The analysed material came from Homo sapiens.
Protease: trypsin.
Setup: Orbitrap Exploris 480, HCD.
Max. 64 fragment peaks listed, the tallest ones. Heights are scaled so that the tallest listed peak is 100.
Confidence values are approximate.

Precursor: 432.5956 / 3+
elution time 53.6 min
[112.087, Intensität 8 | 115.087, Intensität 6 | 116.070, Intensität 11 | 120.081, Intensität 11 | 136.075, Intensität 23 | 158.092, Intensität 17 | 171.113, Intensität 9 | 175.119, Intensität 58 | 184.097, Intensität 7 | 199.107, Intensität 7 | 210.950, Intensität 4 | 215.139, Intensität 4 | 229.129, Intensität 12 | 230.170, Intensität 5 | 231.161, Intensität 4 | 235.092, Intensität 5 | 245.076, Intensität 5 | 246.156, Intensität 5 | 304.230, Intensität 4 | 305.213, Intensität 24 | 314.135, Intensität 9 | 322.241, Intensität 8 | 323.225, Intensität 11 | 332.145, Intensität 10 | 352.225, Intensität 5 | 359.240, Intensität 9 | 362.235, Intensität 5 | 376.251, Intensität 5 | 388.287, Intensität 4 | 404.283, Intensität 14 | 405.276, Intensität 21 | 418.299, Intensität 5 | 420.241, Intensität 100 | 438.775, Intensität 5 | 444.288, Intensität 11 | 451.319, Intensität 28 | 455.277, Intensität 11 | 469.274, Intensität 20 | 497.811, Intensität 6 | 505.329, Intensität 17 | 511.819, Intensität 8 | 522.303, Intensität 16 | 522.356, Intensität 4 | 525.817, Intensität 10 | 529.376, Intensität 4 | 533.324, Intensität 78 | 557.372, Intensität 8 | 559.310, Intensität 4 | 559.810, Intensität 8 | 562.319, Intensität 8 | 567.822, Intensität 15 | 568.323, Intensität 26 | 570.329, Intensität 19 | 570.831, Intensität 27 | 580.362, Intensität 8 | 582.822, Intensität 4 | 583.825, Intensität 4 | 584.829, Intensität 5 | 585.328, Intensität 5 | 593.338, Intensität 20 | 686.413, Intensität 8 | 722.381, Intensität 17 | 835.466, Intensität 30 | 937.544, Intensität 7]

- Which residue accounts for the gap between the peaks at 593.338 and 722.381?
  The peaks are 129.043 apart, matching glutamate (E) with residue mass 129.043.

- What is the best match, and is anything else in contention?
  {"(tmtpro)-RLEAYLAR": "confident"}

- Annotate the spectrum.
  112.087 [imm. R-NH3], 136.075 [imm. Y], 158.092 [y1-NH3], 175.119 [y1], 229.129 [y2-NH3], 231.161 [b1++], 246.156 [y2], 305.213 [whole tag], 352.225 [b3++], 359.240 [y3], 469.274 [b5++], 522.303 [y4], 525.817 [b6++], 557.372 [b2-NH3], 593.338 [y5], 686.413 [b3-NH3], 722.381 [y6], 835.466 [y7], 937.544 [b5]

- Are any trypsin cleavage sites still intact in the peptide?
  Cleavage was missed after R1, for a total of 1.